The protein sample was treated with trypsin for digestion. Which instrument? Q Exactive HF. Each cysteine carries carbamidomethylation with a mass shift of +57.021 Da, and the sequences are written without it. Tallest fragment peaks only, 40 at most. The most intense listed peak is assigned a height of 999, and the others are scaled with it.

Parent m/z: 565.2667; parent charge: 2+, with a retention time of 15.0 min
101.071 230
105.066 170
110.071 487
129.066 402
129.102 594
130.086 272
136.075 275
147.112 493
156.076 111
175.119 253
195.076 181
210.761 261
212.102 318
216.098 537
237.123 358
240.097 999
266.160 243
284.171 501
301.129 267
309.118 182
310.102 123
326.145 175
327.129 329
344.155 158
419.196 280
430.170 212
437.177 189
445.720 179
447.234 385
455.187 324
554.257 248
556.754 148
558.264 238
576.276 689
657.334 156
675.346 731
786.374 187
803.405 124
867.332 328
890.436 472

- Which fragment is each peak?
  imm Q: 101.07
imm H: 110.07
y1-H2O: 129.10
y1-NH3: 130.09
imm Y: 136.08
y1: 147.11
a2: 212.10
int. QS: 216.10
b2: 240.10
y2-H2O: 266.16
y2: 284.17
int. YH: 301.13
b3-H2O: 309.12
b3-NH3: 310.10
int. QSQ-H2O: 326.15
b3: 327.13
int. QSQ: 344.16
int. EYH: 430.17
b4-H2O: 437.18
y7++: 445.72
y3: 447.23
b4: 455.19
b5: 554.26
prec-NH3++: 556.75
y4-H2O: 558.26
y4: 576.28
y5-H2O: 657.33
y5: 675.35
y6-NH3: 786.37
y6: 803.41
y7: 890.44

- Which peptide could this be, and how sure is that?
  1. [Gln->pyro-Glu]-QQSQVEYHK (prob. 99%)